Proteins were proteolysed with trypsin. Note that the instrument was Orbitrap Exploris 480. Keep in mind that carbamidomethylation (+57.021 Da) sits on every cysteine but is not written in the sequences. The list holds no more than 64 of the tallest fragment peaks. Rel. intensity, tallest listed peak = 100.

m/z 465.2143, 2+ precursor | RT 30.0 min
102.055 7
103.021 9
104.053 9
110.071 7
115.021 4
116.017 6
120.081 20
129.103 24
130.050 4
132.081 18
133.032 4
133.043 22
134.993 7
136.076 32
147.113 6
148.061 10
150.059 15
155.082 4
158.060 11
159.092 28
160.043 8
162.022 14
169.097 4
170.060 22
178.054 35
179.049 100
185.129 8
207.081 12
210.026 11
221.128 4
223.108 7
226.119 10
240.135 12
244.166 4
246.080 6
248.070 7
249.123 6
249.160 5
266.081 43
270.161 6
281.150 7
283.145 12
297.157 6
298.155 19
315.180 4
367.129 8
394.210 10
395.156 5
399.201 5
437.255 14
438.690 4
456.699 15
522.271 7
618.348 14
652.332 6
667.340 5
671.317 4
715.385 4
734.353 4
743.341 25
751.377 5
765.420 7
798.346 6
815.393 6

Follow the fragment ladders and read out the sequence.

At charge 2+, a precursor m/z of 465.2143 gives a neutral mass of 928.414 Da.

y ladder from the C-terminus, baseline water + proton = 19.018:
y1 179.049: +160.031 = C(+57.02)
y2 266.081: +87.032 = S
y3 367.129: +101.048 = T
y(n) 743.341: +376.212 = a gap of unknown composition
Step from the last y ion to MH+: 186.08 = W

Start at 1.007 (a proton) and follow the b series from the N-terminus:
b2 315.180: +314.173 = possibly K + W
b(n) 751.377: +436.197 = a gap of unknown composition
Last b ion to MH+ minus water: 160.03 = C(+57.02)

The complement of y 743.341 lies 128.09 from b 315.180: K
The complement of y 367.129 lies 248.12 from b 315.180: possibly F + T

These steps get as far as WK{248.12}TSC, leaving the gaps open.

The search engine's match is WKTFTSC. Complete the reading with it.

TF weighs 248.116, for the gap of 248.12.
Calculated mass 928.411 Da; observed 928.414 Da.

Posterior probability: 0.98
Ions assigned: {"120.081": "immonium F", "133.043": "immonium C(cam)", "159.092": "immonium W", "179.049": "y1+", "248.070": "y2-H2O+", "266.081": "y2+", "298.155": "b2-NH3+", "315.180": "b2+", "367.129": "y3+", "399.201": "b3-NH3+", "456.699": "precursor-NH3++", "734.353": "b6-NH3+", "743.341": "y6+", "751.377": "b6+"}